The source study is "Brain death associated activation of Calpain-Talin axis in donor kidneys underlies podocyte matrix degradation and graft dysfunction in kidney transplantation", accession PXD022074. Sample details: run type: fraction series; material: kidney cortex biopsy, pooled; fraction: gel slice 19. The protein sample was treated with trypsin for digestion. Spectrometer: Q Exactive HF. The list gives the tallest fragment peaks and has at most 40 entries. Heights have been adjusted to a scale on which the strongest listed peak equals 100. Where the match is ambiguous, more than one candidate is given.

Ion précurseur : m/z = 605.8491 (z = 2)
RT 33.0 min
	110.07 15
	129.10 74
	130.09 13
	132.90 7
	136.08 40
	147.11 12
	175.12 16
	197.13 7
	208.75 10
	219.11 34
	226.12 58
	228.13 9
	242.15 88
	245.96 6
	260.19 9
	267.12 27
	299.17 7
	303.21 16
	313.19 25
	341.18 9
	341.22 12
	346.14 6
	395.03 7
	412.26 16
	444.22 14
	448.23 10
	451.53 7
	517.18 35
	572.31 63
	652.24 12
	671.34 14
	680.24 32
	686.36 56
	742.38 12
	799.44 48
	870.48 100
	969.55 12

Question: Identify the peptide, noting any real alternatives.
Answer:
  GALVAINPGDRK 99%

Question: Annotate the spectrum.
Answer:
* 147.11 = y1
* 303.21 = y2
* 572.31 = y5
* 686.36 = y6
* 799.44 = y7
* 870.48 = y8
* 969.55 = y9
* 242.15 = b3
* 341.22 = b4
* 412.26 = b5
* 129.10 = y1-18
* 130.09 = y1-17
* 228.13 = IN internal
* 299.17 = AIN internal

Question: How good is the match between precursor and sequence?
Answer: The m/z calculates to 605.8488, so the error is +0.6 ppm.